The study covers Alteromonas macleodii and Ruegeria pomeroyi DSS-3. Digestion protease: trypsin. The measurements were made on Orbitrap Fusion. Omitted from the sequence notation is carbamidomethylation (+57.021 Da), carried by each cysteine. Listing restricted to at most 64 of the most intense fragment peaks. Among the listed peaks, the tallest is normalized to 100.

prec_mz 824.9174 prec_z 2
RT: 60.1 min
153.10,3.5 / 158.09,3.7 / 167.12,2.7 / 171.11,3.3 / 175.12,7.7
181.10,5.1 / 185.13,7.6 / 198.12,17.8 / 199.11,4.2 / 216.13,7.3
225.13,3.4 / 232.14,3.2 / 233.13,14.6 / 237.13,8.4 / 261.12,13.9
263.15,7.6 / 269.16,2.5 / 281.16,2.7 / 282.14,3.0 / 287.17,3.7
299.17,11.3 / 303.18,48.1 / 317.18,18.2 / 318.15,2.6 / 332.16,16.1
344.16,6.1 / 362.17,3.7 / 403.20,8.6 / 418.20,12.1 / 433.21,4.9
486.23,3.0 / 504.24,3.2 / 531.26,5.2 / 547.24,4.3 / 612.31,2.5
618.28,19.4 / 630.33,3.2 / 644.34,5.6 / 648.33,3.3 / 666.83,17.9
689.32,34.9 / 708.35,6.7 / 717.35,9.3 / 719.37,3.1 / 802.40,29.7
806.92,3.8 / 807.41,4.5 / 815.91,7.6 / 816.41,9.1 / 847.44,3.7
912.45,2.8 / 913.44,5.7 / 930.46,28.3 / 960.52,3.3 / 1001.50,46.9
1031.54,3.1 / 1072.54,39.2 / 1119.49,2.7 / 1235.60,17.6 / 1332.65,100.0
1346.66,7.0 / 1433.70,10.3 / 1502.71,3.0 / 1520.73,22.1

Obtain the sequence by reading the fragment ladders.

The precursor ion (m/z 824.9174, charge 2+) has a neutral mass of 1647.820 Da.

y ladder, starting at 19.018 for water plus a proton, read from the C-terminus:
y1 175.12: +156.10 = R
y2 232.14: +57.02 = G
y3 303.18: +71.04 = A
y4 418.20: +115.02 = D
y5 547.24: +129.04 = E
y6 618.28: +71.04 = A
y7 689.32: +71.04 = A
y8 802.40: +113.08 = L/I
y9 930.46: +128.06 = Q
y10 1001.50: +71.04 = A
y11 1072.54: +71.04 = A
y12 1235.60: +163.06 = Y
y13 1332.65: +97.05 = P
y14 1433.70: +101.05 = T
y15 1520.73: +87.03 = S
The last y ion falls 128.10 short of MH+, which corresponds to K

b series | from N-terminus | start H+ (1.007):
b2 216.13: +215.12 = a mass that would fit K + S
b3 317.18: +101.05 = T
b(n) 648.33: +331.15 = an unresolved gap
b(n) 719.37: +71.04 = A
b(n) 960.52: +241.15 = a mass that would fit L/I + Q
b(n) 1346.66: +386.14 = an unresolved gap
Step from the final b ion to the whole peptide (MH+ - H2O): 284.16 = a mass that would fit Q + R

KSTPYAAQLAAEDAGR matches; calculated mass 1647.822 Da. Note that the steps do not separate L from I.

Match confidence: 99%
Ion assignments:
y1 175.12
y2 232.14
y3 303.18
y4 418.20
y5 547.24
y6 618.28
y7 689.32
y8 802.40
y9 930.46
y10 1001.50
y11 1072.54
y12 1235.60
y13 1332.65
y13^2 666.83
y14 1433.70
y14^2 717.35
y15 1520.73
b2 216.13
b3 317.18
b6 648.33
b7 719.37
b9 960.52
b13 1346.66
y1-NH3 158.09
y9-H2O 912.45
y9-NH3 913.44
y14-H2O^2 708.35
y15-H2O 1502.71
b2-H2O 198.12
b2-NH3 199.11
b3-H2O 299.17
b6-H2O 630.33
precursor-H2O^2 815.91
precursor-NH3^2 816.41
int LA 185.13
int PY-CO 233.13
int PY 261.12
int PYA 332.16
int TPY-H2O 344.16
int TPY 362.17
int PYAA 403.20
int TPYA 433.21
int PYAAQ 531.26
int PYAAQL 644.34